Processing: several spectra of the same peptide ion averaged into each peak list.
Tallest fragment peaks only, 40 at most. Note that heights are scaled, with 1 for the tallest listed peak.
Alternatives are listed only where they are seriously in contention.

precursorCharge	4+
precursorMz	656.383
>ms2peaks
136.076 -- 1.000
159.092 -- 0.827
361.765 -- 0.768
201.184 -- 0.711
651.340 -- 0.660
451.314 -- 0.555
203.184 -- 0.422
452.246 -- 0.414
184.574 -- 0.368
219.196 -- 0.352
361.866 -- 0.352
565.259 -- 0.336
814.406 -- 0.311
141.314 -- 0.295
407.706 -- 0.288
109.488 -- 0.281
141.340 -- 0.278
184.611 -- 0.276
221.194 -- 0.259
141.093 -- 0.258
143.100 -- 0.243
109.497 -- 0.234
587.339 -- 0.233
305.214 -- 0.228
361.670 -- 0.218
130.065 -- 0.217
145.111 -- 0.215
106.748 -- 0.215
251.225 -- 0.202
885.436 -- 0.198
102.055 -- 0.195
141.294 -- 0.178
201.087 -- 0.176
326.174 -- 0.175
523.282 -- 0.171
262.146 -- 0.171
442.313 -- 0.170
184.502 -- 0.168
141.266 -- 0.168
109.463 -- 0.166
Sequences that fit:
1. (+304.21)-M(+15.99)AQYAAELWELLK(+304.21)K(+304.21): almost certain, 99%
Modifications: an iTRAQ 8-plex tag on the N-terminus, oxidation on M1, an iTRAQ 8-plex tag on K13 and an iTRAQ 8-plex tag on K14 | Cleavages seen: 7 of 13 | Source protein: Ferredoxin--NADP reductase, leaf isozyme 2, chloroplastic (LFNR2, Q8W493) | Protein positions: 306-319 | Taxon: Arabidopsis thaliana | Order not fixed by the main ion series: A6-L12
Interpreted peaks: 102.055 (imm. E), 136.076 (imm. Y), 159.092 (imm. W), 305.214 (tag ion), 442.313 (y2 2+), 451.314 (y1), 452.246 (b1), 523.282 (b2), 587.339 (b3-CH4SO), 651.340 (b3), 814.406 (b4), 885.436 (b5)

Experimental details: Taxon: Arabidopsis thaliana. The fragmentation method was HCD.